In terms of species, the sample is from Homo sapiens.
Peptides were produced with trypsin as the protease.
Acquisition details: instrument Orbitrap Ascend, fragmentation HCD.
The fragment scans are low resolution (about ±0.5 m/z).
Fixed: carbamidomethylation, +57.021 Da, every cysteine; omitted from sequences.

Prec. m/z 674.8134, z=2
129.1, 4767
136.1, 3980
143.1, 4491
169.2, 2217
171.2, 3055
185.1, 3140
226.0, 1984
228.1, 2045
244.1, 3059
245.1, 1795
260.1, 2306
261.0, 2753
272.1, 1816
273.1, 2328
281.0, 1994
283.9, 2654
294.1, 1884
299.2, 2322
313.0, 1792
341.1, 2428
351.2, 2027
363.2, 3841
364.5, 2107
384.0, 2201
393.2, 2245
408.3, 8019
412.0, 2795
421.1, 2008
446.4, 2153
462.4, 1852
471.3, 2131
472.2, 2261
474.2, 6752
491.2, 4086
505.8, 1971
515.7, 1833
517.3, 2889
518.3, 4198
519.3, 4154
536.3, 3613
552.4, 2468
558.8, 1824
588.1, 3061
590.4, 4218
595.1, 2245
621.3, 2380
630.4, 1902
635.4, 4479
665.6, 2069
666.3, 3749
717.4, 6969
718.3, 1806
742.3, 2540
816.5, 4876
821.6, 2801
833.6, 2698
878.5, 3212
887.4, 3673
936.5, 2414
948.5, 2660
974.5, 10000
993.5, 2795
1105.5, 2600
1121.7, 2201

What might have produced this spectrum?
1. AATMSAVEAATCR(+10), probability 0.99

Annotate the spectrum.
143.1 -> b2, 185.1 -> y1, 226.0 -> b3-18, 244.1 -> b3, 517.3 -> y4, 588.1 -> y5, 717.4 -> y6, 718.3 -> y6 13C, 816.5 -> y7, 887.4 -> y8, 974.5 -> y9, 1105.5 -> y10

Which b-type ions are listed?
b2 and b3.

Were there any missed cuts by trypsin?
Count: 0.